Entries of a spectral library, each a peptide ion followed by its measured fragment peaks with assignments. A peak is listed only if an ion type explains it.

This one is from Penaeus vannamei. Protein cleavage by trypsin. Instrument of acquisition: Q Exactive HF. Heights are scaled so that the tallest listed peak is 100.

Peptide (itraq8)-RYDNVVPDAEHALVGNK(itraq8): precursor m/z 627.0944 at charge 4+
m/z 102.055 (5) = Imm-E
m/z 110.071 (100) = Imm-H
m/z 136.076 (7) = Imm-Y
m/z 209.103 (5) = int HA
m/z 213.087 (7) = int PD
m/z 239.115 (5) = int EH-CO
m/z 267.108 (4) = int EH
m/z 284.124 (8) = int PDA
m/z 370.203 (13) = b3²⁺
m/z 413.166 (14) = int PDAE
m/z 427.224 (8) = b4²⁺
m/z 451.313 (19) = y1
m/z 476.759 (24) = b5²⁺
m/z 526.292 (29) = b6²⁺
m/z 534.270 (43) = b11³⁺
m/z 557.949 (24) = b12³⁺
m/z 565.354 (5) = y2
m/z 595.644 (5) = b13³⁺
m/z 622.376 (27) = y3
m/z 632.331 (15) = b8²⁺
m/z 667.851 (12) = b9²⁺
m/z 721.447 (16) = y4
m/z 732.373 (37) = b10²⁺
m/z 834.538 (9) = y5
m/z 905.576 (5) = y6
m/z 952.508 (6) = b5
m/z 1051.579 (16) = b6
Estimated confidence: high

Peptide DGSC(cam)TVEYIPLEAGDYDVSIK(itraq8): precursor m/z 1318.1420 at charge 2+
m/z 133.043 (22) = Imm-C(cam)
m/z 136.076 (61) = Imm-Y
m/z 260.089 (11) = b3
m/z 340.188 (12) = int PLE
m/z 392.183 (10) = int VEY
m/z 451.316 (100) = y1
m/z 490.199 (12) = int C(cam)TVE
m/z 503.151 (19) = b5-H2O
m/z 521.159 (11) = b5
m/z 564.401 (24) = y2
m/z 602.224 (27) = b6-H2O
m/z 651.433 (56) = y3
m/z 731.266 (17) = b7-H2O
m/z 749.275 (18) = b7
m/z 750.500 (38) = y4
m/z 865.537 (14) = y5
m/z 894.330 (17) = b8-H2O
m/z 912.341 (17) = b8
m/z 1028.598 (19) = y6
m/z 1200.648 (13) = y8
m/z 1271.675 (16) = y9
m/z 1610.857 (81) = y12
Estimated confidence: high

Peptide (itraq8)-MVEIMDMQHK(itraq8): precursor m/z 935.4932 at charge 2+
m/z 101.072 (11) = Imm-Q
m/z 110.072 (94) = Imm-H
m/z 408.258 (11) = a1
m/z 436.251 (64) = b1
m/z 451.315 (100) = y1
m/z 535.320 (23) = b2
m/z 588.380 (25) = y2
m/z 664.360 (36) = b3
m/z 777.459 (14) = b4
m/z 847.483 (15) = y4
m/z 1023.513 (22) = b6
m/z 1093.560 (11) = y6
m/z 1335.676 (10) = y8
m/z 1434.765 (11) = y9
Estimated confidence: high

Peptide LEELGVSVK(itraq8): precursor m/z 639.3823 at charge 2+
m/z 102.055 (9) = Imm-E
m/z 215.139 (63) = a2
m/z 225.123 (8) = b2-H2O
m/z 243.134 (100) = b2
m/z 305.207 (16) = intact tag
m/z 354.165 (9) = b3-H2O
m/z 372.176 (54) = b3
m/z 399.219 (8) = int ELGV
m/z 451.312 (77) = y1
m/z 550.379 (26) = y2
m/z 637.412 (87) = y3
m/z 736.479 (14) = y4
m/z 793.503 (48) = y5
m/z 906.582 (13) = y6
Estimated confidence: high

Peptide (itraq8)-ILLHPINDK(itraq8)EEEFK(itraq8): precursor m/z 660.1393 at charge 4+
m/z 110.072 (100) = Imm-H
m/z 183.149 (17) = int PI-CO
m/z 211.144 (6) = int PI
m/z 235.119 (5) = int HP
m/z 305.209 (23) = intact tag
m/z 390.300 (5) = a1
m/z 391.264 (14) = b4²⁺
m/z 418.293 (40) = b1
m/z 451.315 (34) = y1
m/z 531.379 (40) = b2
m/z 598.388 (9) = y2
m/z 616.472 (7) = a3
m/z 619.678 (9) = y10³⁺
m/z 644.463 (48) = b3
m/z 665.358 (5) = y11³⁺
m/z 709.417 (7) = y6²⁺
m/z 727.434 (5) = y3
m/z 753.531 (6) = a4
m/z 781.524 (13) = b4
m/z 823.944 (10) = y8²⁺
m/z 929.013 (18) = y10²⁺
Estimated confidence: high